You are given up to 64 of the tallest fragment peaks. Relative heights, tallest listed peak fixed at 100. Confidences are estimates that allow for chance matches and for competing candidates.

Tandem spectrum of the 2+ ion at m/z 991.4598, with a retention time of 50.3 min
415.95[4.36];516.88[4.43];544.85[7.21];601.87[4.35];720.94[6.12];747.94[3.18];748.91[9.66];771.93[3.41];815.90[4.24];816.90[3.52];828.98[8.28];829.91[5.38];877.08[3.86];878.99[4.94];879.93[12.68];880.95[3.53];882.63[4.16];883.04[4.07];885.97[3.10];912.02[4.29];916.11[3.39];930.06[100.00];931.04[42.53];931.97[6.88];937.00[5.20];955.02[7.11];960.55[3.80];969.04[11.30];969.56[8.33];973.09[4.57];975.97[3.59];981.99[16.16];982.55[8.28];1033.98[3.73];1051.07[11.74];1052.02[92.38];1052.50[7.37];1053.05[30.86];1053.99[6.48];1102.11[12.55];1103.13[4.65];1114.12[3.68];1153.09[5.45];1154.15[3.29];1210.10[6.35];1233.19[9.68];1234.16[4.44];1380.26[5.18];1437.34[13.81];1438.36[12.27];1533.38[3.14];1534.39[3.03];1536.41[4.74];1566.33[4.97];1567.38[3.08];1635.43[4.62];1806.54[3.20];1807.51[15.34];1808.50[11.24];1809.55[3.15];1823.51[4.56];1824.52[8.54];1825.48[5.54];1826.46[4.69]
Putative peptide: (+229.16)-GEQ(+0.98)GFMGN(+0.98)TGPTGAVGDR (confidence 98%)
Share of listed intensity explained: 70% | Cleavages seen: 12 of 17 | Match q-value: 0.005 | Protein match: Collagen alpha-2(IV) chain (COL4A2, P08572) | Observed mass: 1980.905 Da | Residues whose order the peaks leave open: G1-E2, P11-A14, G16-D17
Interpreted peaks: 415.95 [b2+], 544.85 [b3+], 601.87 [b4+], 720.94 [a5+], 748.91 [b5+], 771.93 [y8+], 828.98 [y9+], 829.91 [y9+ 13C], 879.93 [b6+], 880.95 [b6+ 13C], 912.02 [y10-H2O+], 930.06 [y10+], 931.04 [y10+ 13C], 937.00 [b7+], 981.99 [parent-H2O++], 1033.98 [b8-H2O+], 1052.02 [b8+], 1102.11 [y12+], 1103.13 [y12+ 13C], 1153.09 [b9+], 1154.15 [b9+ 13C], 1210.10 [b10+], 1233.19 [y13+], 1234.16 [y13+ 13C], 1437.34 [y15+], 1438.36 [y15+ 13C], 1536.41 [b14+], 1566.33 [y16+], 1567.38 [y16+ 13C], 1635.43 [b15+], 1807.51 [b17+], 1808.50 [b17+ 13C]

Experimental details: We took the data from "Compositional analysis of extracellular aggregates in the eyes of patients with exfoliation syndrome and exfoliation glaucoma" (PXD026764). Sampled organism(s): Homo sapiens. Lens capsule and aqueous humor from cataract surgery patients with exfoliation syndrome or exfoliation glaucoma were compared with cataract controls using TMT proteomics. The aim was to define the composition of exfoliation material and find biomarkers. Capsules decellularized, lysed in SDS, S-trap trypsin digestion, TMT 11-plex labeling, pH 9 reversed-phase step elution by ACN percentage, then low-pH C18 nanoLC on Orbitrap Fusion with MS3 reporter detection. Conditions of this sample: material: lens capsule; fraction: 17% acetonitrile elution step. The digesting enzyme was trypsin. Precursors were fragmented using CID; instrument: Orbitrap Fusion. Fragments were measured at unit resolution, so match them within 0.5 m/z.